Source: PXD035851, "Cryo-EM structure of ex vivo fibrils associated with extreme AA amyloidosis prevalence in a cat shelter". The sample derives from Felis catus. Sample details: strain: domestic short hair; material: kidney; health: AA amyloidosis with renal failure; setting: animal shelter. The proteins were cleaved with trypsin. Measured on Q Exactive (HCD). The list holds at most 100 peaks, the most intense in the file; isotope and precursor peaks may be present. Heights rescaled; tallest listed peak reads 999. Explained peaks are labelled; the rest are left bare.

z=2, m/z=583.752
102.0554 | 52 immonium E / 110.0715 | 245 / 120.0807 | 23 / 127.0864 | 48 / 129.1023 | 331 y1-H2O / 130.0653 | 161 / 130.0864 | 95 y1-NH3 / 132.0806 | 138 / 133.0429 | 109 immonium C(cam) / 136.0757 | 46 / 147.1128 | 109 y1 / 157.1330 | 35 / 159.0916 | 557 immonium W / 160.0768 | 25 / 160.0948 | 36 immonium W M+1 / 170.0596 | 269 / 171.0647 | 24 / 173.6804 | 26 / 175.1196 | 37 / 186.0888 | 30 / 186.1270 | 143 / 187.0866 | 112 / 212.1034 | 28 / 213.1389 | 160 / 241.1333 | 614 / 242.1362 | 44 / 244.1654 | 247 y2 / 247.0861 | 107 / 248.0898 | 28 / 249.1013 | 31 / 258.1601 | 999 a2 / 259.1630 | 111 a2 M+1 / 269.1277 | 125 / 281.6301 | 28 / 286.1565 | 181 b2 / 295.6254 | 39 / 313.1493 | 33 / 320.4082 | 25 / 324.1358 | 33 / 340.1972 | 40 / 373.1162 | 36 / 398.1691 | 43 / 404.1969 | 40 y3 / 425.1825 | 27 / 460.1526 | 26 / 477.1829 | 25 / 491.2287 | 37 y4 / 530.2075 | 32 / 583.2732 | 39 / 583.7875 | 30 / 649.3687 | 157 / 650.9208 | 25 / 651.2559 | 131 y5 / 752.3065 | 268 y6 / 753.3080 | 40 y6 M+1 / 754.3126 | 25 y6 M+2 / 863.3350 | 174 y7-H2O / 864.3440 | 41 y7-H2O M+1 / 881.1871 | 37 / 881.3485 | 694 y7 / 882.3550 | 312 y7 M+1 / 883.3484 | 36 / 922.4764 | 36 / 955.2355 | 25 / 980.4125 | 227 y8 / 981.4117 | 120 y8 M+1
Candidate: WVETC[Carbamidomethyl]SC[Carbamidomethyl]PK
Match confidence: 99%
Theoretical neutral mass: 1165.4896 Da
Matched intensity: 60%
Cleavages seen: 8 of 8
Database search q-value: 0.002
Source protein: Laminin subunit gamma 3 (LAMC3, A0ABI8AC49)
Taxon: Felis catus
Precursor neutral mass: 1165.489 Da
Order not fixed by the main ion series: none